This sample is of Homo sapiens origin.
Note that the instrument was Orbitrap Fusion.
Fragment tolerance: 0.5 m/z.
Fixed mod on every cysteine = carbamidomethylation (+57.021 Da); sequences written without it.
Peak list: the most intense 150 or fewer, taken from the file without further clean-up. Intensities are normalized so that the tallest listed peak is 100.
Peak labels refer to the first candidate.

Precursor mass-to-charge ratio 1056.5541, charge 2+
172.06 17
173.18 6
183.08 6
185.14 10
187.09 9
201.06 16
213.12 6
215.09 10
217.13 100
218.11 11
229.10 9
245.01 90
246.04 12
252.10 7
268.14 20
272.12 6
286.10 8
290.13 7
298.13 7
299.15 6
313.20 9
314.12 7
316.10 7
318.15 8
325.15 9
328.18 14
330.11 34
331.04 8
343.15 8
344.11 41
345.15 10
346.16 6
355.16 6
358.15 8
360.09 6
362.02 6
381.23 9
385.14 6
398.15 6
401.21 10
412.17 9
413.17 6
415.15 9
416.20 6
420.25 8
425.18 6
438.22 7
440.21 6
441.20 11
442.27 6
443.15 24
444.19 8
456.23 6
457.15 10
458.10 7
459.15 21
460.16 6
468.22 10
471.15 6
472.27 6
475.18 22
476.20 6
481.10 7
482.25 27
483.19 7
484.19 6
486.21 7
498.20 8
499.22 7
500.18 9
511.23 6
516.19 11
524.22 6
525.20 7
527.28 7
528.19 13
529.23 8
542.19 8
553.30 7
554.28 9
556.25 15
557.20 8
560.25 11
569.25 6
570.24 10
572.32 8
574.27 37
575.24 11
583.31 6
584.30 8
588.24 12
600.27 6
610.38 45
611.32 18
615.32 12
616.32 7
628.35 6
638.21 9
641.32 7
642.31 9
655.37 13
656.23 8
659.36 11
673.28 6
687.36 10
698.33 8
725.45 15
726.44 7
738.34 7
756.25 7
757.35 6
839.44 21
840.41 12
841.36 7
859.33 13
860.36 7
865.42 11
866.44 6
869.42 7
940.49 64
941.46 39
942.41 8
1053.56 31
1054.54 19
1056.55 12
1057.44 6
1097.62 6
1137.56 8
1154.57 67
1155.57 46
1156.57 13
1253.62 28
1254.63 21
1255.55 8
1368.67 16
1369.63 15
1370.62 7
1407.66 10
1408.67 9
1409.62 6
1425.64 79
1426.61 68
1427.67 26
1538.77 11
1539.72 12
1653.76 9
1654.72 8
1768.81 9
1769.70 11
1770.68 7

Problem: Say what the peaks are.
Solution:
a2	217.13
b2	245.01
y2	268.14
a3	316.10
b3	344.11
y3	381.23
b4-H2O	441.20
b4	459.15
b4 isotope	460.16
y4	482.25
y4 isotope	483.19
y10++	527.28
y5	553.30
b5-H2O	556.25
b5	574.27
b5 isotope	575.24
y6	610.38
y6 isotope	611.32
a6	659.36
b6	687.36
y7	725.45
y7 isotope	726.44
y8	839.44
y8 isotope	840.41
b8	859.33
b8 isotope	860.36
y9	940.49
y9 isotope	941.46
y10	1053.56
y10 isotope	1054.54
y11-NH3	1137.56
y11	1154.57
y11 isotope	1155.57
y12	1253.62
y12 isotope	1254.63
y13	1368.67
y14-H2O	1407.66
y14	1425.64
y14 isotope	1426.61
y15	1538.77
y15 isotope	1539.72
y16	1653.76
y16 isotope	1654.72
y17	1768.81
y17 isotope	1769.70

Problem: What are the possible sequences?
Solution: MLVDDIGDVTITNDGATILK(+8) - 0.99

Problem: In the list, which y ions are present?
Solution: y2, y3, y4, y5, y6, y7, y8, y9, y10, y11, y12, y13, y14, y15, y16 and y17.